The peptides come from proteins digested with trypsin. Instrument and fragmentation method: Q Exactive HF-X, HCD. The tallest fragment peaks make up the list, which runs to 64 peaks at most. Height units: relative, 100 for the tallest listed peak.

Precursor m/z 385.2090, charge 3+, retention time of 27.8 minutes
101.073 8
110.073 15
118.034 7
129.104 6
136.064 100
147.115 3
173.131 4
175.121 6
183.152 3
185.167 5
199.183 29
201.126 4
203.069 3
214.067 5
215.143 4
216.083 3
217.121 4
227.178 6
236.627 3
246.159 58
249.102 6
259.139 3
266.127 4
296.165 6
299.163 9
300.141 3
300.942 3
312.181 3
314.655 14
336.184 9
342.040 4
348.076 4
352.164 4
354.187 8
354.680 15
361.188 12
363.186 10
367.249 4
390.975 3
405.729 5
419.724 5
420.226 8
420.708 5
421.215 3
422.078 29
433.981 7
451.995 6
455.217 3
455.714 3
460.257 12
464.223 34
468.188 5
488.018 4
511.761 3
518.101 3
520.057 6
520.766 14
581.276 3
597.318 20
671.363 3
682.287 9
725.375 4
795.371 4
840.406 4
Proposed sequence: ILSDQHVDAR 99%
PTMs: none
Formula: C48H80N16O17
Theoretical neutral mass: 1152.5887 Da
Mass error: +14.2 ppm
Intensity explained: 48%
Residues the ladder does not order: none
Explained peaks: 101.073 imm. Q | 110.073 imm. H | 173.131 internal LS-CO | 175.121 y1+ | 199.183 a2+ | 201.126 internal LS | 203.069 internal SD | 227.178 b2+ | 246.159 y2+ | 266.127 internal QH | 299.163 y5++ | 352.164 internal HVD | 354.187 y6-H2O++ | 354.680 y6-NH3++ | 361.188 y3+ | 420.708 y7++ | 455.217 y8-H2O++ | 455.714 y8-NH3++ | 460.257 y4+ | 464.223 y8++ | 468.188 internal SDQH | 511.761 y9-H2O++ | 520.766 y9++ | 597.318 y5+ | 725.375 y6+ | 840.406 y7+